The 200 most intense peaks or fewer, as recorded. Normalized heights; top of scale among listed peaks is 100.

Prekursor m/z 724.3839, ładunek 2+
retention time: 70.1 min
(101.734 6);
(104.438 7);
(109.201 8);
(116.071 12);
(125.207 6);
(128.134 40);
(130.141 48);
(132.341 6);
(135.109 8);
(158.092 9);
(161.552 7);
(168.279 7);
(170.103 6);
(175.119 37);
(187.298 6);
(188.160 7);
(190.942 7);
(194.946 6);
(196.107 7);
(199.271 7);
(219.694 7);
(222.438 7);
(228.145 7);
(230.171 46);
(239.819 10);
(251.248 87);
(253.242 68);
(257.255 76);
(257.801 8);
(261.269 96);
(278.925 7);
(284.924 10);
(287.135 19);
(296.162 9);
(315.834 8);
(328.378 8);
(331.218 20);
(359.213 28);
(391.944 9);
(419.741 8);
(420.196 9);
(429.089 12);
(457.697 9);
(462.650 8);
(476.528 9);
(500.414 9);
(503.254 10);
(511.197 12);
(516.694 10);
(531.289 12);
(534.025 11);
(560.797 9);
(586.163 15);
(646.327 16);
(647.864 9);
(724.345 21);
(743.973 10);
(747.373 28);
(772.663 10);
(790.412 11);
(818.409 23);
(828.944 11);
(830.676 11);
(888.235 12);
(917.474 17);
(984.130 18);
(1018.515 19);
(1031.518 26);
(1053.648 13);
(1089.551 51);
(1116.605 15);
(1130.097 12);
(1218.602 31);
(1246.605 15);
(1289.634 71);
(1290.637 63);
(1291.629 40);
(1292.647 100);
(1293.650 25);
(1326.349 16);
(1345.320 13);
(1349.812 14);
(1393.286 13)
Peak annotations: 128.134 -> reporter ion; 130.141 -> reporter ion; 158.092 -> y1-17; 175.119 -> y1; 230.171 -> whole tag; 287.135 -> y2-17; 331.218 -> a1; 359.213 -> b1; 531.289 -> y5; 646.327 -> b4; 747.373 -> b5; 790.412 -> a6; 818.409 -> b6; 917.474 -> b7; 1018.515 -> y10; 1031.518 -> b9; 1089.551 -> y11
Peptide: [TMT6plex]-EASETAVGGIER
Est. probability: 99%
Chemical formula: C57[13C]4H103N16[15N]O23; Calculated mass: 1446.7517 Da; Precursor error: +1.0 ppm; Share of listed intensity explained: 27%; From protein: SUMO-activating enzyme subunit (MGAL_10B038959, A0A8B6ET84); Residues: 229-240; Neutral mass: 1446.753 Da

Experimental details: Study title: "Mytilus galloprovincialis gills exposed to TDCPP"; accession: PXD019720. Sample species: Mytilus galloprovincialis. The sample: run type: fraction series; material: gills; mixed conditions: control, solvent control (acetone) and TDCPP 10 µg/L at 7 and 28 days; extract: high pH reversed-phase peptide fraction; fraction: fraction 1. Proteolytic enzyme: trypsin. Acquired on LTQ Orbitrap Elite.